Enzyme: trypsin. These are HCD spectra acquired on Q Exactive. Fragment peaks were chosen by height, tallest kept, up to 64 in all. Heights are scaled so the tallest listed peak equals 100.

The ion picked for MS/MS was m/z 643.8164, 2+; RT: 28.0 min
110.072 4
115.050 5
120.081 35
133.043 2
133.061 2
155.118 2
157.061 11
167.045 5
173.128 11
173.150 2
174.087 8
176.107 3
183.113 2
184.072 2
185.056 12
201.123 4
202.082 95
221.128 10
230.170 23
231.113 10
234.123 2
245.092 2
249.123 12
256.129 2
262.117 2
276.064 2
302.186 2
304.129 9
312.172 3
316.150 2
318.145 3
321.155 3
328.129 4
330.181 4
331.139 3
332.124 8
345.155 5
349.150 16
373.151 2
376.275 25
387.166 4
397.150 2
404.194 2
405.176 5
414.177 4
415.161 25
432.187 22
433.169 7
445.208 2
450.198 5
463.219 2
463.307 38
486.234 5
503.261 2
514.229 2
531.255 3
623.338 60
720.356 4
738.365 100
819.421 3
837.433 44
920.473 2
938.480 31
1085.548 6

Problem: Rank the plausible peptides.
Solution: NSFTVDC[Carbamidomethyl]SK[TMT6plex] (very strong, 99%)

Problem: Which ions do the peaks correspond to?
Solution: imm(F) = 120.081, imm(C(cam)) = 133.043, internal TV-CO = 173.128, a2 = 174.087, internal TV-H2O = 183.113, b2-H2O = 184.072, b2-NH3 = 185.056, internal TV = 201.123, b2 = 202.082, internal FT-CO = 221.128, cleaved tag = 230.170, internal FT-H2O = 231.113, internal FT = 249.123, internal DC[Carbamidomethyl] = 276.064, internal TVD = 316.150, a3 = 321.155, b3-H2O = 331.139, b3-NH3 = 332.124, b3 = 349.150, y1 = 376.275, b4-H2O = 432.187, b4-NH3 = 433.169, b4 = 450.198, internal FTVD = 463.219, y2 = 463.307, b5-H2O = 531.255, y3 = 623.338, y4-H2O = 720.356, y4 = 738.365, y5-H2O = 819.421, y5 = 837.433, y6-H2O = 920.473, y6 = 938.480, y7 = 1085.548

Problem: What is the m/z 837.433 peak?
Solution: It is y5 at m/z 837.433: the last 5 residues (VDCSK), charge 1+.